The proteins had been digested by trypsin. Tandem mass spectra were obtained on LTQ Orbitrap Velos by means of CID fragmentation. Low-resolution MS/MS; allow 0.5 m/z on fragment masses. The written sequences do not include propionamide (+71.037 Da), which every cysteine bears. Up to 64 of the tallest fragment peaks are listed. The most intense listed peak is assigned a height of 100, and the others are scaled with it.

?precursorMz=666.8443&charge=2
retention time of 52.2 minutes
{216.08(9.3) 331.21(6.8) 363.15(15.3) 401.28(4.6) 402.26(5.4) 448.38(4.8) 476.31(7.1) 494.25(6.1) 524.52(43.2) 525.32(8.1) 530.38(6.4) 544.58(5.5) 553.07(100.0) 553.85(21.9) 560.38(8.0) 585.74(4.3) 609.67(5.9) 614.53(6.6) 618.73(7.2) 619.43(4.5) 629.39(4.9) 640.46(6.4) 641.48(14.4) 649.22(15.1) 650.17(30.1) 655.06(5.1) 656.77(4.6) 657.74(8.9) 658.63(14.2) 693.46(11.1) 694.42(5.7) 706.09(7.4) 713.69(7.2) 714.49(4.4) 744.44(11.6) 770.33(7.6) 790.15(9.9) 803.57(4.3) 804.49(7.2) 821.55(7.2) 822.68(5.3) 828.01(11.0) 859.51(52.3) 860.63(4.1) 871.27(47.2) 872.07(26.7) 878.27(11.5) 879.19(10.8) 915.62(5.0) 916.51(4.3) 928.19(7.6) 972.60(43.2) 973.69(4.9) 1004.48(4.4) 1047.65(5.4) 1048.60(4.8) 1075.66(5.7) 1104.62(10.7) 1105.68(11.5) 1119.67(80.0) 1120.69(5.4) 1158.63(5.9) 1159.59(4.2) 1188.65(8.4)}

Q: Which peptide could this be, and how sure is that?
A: DLGPEQYELIR
How sure: 0.99

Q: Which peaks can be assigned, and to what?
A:
401.28: y(3)
494.25: b(5)-H2O
524.52: y(8)(2+)
530.38: y(4)
553.07: y(9)(2+)
640.46: b(6)
657.74: precursor-H2O(2+)
693.46: y(5)
694.42: y(5) iso1
804.49: y(6)-NH3
821.55: y(6)
1047.65: y(8)
1104.62: y(9)
1158.63: b(10)
1159.59: b(10) iso1

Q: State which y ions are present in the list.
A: y3, y4, y5, y6, y8 and y9.